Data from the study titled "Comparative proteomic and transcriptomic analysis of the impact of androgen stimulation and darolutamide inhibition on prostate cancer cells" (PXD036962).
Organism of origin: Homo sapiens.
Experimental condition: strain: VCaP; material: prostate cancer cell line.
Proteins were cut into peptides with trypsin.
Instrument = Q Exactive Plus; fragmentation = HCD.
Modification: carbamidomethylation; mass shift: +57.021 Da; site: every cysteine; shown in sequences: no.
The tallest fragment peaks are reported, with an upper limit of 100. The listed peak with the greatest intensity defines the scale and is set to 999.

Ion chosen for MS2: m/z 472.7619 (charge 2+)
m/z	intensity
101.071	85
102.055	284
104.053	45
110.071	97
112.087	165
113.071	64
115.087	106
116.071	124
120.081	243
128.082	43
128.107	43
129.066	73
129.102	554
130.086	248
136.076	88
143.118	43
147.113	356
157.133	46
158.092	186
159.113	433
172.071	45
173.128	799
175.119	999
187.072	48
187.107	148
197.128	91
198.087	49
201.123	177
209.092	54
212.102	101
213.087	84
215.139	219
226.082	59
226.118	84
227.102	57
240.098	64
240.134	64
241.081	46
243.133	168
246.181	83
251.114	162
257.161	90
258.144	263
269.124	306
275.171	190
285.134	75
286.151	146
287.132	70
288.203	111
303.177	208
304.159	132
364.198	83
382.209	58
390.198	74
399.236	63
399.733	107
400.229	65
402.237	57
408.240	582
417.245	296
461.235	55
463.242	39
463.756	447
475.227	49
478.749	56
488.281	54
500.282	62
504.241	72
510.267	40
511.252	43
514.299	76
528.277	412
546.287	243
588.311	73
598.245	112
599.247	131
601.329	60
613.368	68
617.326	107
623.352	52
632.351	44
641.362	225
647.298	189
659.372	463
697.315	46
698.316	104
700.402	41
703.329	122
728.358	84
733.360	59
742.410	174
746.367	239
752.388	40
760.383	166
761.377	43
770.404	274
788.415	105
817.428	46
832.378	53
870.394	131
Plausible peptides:
- ERLEIER, fairly confident
Modified residues: none
Chemical formula: C39H69N13O14
Calculated mass: 943.5087 Da
Mass error: +0.6 ppm
Bond coverage: 6 of 6
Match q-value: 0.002
Measured neutral mass: 943.509 Da
Residues the ladder does not order: none
Assigned peaks: 102.055 a1; 112.087 immonium R-17; 158.092 y1-17; 175.119 y1; 269.124 b2-17; 286.151 b2; 287.132 y2-17; 304.159 y2; 382.209 b3-17; 399.236 b3; 408.240 y6^2+; 417.245 y3; 463.756 parent-18^2+; 500.282 a4; 510.267 b4-18; 511.252 b4-17; 528.277 b4; 546.287 y4; 613.368 a5; 623.352 b5-18; 641.362 b5; 659.372 y5; 742.410 a6; 752.388 b6-18; 770.404 b6